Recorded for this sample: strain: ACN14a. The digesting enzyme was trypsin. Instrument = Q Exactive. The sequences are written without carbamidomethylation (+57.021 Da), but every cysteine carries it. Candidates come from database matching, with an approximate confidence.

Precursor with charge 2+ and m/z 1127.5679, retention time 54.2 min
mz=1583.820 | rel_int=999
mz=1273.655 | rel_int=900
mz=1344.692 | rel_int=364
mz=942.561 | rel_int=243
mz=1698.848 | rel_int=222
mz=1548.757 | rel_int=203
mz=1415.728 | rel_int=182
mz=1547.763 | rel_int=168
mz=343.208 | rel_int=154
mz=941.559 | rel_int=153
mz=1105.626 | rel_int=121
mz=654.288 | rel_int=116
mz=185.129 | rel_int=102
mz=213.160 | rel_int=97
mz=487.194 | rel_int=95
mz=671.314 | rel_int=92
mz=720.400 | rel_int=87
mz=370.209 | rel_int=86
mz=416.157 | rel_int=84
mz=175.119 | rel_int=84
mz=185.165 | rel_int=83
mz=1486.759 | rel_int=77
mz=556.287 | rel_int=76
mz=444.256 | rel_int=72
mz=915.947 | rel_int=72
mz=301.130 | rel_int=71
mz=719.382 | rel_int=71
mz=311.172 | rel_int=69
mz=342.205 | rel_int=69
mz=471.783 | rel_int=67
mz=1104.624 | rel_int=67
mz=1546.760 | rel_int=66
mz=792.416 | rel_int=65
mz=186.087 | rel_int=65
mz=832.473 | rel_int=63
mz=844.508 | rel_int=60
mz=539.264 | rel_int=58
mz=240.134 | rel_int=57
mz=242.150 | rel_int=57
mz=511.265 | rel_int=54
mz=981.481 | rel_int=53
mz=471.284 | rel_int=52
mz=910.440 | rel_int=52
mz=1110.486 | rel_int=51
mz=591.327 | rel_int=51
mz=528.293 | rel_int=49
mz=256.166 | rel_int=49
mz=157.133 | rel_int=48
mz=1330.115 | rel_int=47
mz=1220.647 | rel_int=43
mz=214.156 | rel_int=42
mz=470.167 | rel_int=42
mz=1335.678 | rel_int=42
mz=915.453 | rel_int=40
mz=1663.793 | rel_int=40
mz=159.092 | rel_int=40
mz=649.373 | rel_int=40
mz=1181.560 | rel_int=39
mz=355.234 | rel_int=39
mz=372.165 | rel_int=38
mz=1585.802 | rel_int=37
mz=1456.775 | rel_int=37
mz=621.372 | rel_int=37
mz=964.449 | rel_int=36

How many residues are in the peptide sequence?
Residue count: 21.

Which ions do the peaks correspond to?
y1 (175.119), y3 (343.208), y4 (444.256), y5 (591.327), y6 (719.382), y7 (832.473), y11 (1273.655), y12 (1344.692), y13 (1415.728), y14 (1486.759), y15 (1583.820), y15^2+ (792.416), y16 (1698.848), b2 (185.129), b3 (256.166), b4 (370.209), b5 (556.287), b6 (671.314), b9 (910.440), b10 (981.481), b16 (1663.793), b5-NH3 (539.264), b6-NH3 (654.288), b10-NH3 (964.449), a2 (157.133), a5 (528.293), internal AN (186.087), internal IQ-CO (214.156), internal PAA (240.134), internal IQ (242.150), internal NW (301.130), internal PAAA (311.172), internal ANW (372.165), internal NWD (416.157), internal ANWD (487.194), imm(W) (159.092)

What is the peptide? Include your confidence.
ALANWDPAAAPSQEIQFTPAR
Confidence in the match: almost certain

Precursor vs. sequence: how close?
The calculated m/z is 1127.5662, so the error is +1.5 ppm.

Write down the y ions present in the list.
y1, y3, y4, y5, y6, y7, y11, y12, y13, y14, y15 and y16.